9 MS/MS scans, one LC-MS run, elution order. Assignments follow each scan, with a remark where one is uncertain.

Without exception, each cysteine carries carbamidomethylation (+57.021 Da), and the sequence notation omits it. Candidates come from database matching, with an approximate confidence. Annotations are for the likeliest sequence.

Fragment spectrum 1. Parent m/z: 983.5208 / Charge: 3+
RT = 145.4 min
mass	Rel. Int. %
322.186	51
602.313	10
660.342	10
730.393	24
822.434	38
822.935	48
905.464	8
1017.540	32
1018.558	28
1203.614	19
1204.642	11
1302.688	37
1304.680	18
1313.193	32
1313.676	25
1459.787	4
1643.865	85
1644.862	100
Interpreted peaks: {"y7": 905.464, "y8 +L": 1018.558, "y13": 1459.787, "y13++": 730.393, "y15 +PS": 1643.865, "y15++": 822.434, "b3 +IAH": 322.186, "b11": 1017.540, "b12 +W": 1203.614, "b12++": 602.313, "b13 +V": 1302.688, "y15++ isotope": 822.935, "y15 isotope": 1644.862}
Best match: IAHPLAGANTAWVPSPTAATLHALHYHK picked at isotope +3, probability 90%
Explained intensity: 83%; Taxon: Pseudomonas putida

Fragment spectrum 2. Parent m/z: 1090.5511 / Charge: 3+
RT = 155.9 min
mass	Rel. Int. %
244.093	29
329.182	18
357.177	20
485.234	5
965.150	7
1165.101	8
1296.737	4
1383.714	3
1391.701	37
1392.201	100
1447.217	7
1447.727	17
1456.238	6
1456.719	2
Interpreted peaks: {"y13": 1296.737, "y27++": 1391.701, "b3 +DAG": 244.093, "b4 +I": 357.177, "b5 +Q": 485.234, "y28-NH3++": 1447.217, "a4": 329.182, "y27++ isotope": 1392.201, "y28-NH3++ isotope": 1447.727}
Best match: DAGIQPEEVSYINAHGTSTPAGDVAEVAAIKR picked at isotope +3, probability 55%; alternatively DAGIQPEEVSYIN[+0.9840]AHGTSTPAGDVAEVAAIKR picked at isotope +2, probability 5%; alternatively other, probability 40%
The 1 Da shift has two readings: isotope or deamidation.

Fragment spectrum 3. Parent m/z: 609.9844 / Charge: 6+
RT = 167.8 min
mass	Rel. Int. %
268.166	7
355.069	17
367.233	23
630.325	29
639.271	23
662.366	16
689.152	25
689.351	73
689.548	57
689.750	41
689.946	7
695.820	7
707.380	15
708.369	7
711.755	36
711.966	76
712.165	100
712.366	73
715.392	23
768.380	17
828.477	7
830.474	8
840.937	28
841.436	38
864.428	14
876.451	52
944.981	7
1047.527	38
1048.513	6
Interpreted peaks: {"y10++": 662.366, "y14++": 840.937, "y15++ +A": 876.451, "y16++ +H": 944.981, "y16+++": 630.325, "b12-H2O++": 689.351, "y14++ isotope": 841.436}
Best match: VLNYRPALHDSEGLSIHAGNGEWLWRPLNNPK picked at isotope +1, probability 30%; alternatively VLNYRPALHDSEGLSIHAGNGEWIWRPLNNPK picked at isotope +1, probability 30%; alternatively other, probability 40%
Mass alone cannot separate the I and L versions.

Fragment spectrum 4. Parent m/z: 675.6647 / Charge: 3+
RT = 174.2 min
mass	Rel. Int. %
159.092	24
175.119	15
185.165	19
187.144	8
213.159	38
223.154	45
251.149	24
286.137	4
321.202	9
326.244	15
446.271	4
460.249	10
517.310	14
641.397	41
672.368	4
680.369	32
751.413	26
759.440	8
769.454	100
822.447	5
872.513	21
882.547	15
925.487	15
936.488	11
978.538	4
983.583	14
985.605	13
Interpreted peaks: {"y1 +R": 175.119, "y4 +LGT": 446.271, "y5 +A": 517.310, "y6 +Y": 680.369, "y7 +A": 751.413, "y8 +A": 822.447, "y9 +N": 936.488, "Imm-W": 159.092}
Best match: DHNKYLWMNAAYALGTR picked at isotope +1, probability 90%
Explained intensity: 24%; Taxon: Pseudomonas putida

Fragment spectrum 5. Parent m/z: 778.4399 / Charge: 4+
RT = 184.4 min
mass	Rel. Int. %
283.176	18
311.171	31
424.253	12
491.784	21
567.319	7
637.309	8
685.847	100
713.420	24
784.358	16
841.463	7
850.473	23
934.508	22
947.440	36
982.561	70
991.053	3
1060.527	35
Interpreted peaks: {"y7": 713.420, "y10 +PTA": 982.561, "y10++": 491.784, "b17++": 850.473, "b17+++": 567.319, "b19++ +PA": 934.508, "b20++ +L": 991.053, "b17-H2O++": 841.463}
Best match: GLKPLAVIHGHAAFADTPALFPTAPIGAIDK picked at isotope +1, probability 60%; alternatively other, probability 40%

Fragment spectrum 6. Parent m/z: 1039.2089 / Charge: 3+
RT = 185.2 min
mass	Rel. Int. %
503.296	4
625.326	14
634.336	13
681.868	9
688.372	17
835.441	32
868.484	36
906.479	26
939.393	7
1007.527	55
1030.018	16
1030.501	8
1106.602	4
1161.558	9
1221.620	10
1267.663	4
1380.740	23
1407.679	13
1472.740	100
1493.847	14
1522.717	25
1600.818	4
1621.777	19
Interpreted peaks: {"y4": 503.296, "y6 +NA": 688.372, "y7 +F": 835.441, "y8 +A": 906.479, "y9 +T": 1007.527, "y10 +V": 1106.602, "y11 +D": 1221.620, "y13 +GE": 1407.679, "y14 +D": 1522.717, "y15 +V": 1621.777, "b7": 868.484, "b12": 1267.663, "b12++": 634.336, "b13 +I": 1380.740, "b14 +I": 1493.847, "b12-H2O++": 625.326, "b13-H2O++": 681.868}
Best match: LINRLEEPSGGTIIVDGEDVTAFNASQLR picked at isotope +1, probability 90%
Explained intensity: 69%; Taxon: Pseudomonas putida

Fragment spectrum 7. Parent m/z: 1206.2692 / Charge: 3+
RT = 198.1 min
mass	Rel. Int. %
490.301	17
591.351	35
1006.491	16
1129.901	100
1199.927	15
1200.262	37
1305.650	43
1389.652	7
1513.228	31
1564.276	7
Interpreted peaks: {"y4": 490.301, "y5 +T": 591.351, "y9": 1006.491, "y31+++": 1129.901, "b24++": 1305.650, "b28++": 1513.228, "p-H2O+++": 1199.927, "p-NH3+++": 1200.262}
Best match: IDKPGADLDRIRNELSVEGVTSEDWGGDTPFVK picked at isotope +1, probability 60%; alternatively other, probability 40%

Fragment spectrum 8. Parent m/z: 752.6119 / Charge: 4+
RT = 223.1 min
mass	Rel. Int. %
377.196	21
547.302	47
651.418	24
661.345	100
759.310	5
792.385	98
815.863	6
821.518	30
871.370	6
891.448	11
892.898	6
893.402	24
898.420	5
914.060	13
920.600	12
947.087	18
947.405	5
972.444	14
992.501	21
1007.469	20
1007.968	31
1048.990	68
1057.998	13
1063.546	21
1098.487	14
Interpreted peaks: {"y3 +AMR": 377.196, "y5 +GL": 547.302, "y6 +N": 661.345, "y7 +M": 792.385, "y8 +V": 891.448, "y9 +T": 992.501, "y10 +A": 1063.546, "y26+++": 898.420, "b21++": 1007.469, "b22++ +T": 1057.998, "b22-H2O++": 1048.990, "b21++ isotope": 1007.968}
Best match: GAALSAAGMDRVTGDHMGMLATVMNGLAMR picked at isotope +2, probability 90%
Explained intensity: 72%; Taxon: Pseudomonas putida

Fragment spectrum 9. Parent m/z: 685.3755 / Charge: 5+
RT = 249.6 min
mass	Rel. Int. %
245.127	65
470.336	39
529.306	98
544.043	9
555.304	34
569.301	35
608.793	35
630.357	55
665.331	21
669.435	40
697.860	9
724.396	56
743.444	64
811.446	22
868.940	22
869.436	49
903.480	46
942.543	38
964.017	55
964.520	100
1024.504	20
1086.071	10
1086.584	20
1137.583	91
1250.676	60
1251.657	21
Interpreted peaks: {"y4": 529.306, "y5 +T": 630.357, "y6 +L": 743.444, "y14++": 811.446, "y17++ +FGT": 964.017, "y19++ +PF": 1086.071, "y19+++": 724.396, "b10": 1024.504, "b11 +L": 1137.583, "b11++": 569.301, "b12 +L": 1250.676, "PF internal": 245.127, "y17++ isotope": 964.520}
Best match: ADGLERVPEGLLPFFGTPVHAFDLVLTPERK picked at isotope +2, probability 90%
Explained intensity: 66%; Taxon: Pseudomonas putida

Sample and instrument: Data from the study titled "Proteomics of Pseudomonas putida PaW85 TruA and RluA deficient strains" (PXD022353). The sample comes from Pseudomonas putida KT2440. Recorded for this sample: strain: PaW85 (KT2440 isogenic); material: whole cells; genotype: rluA deletion; medium: M9 glucose + casamino acids; time: mid-log phase. Protein cleavage by trypsin. Run on LTQ Orbitrap XL.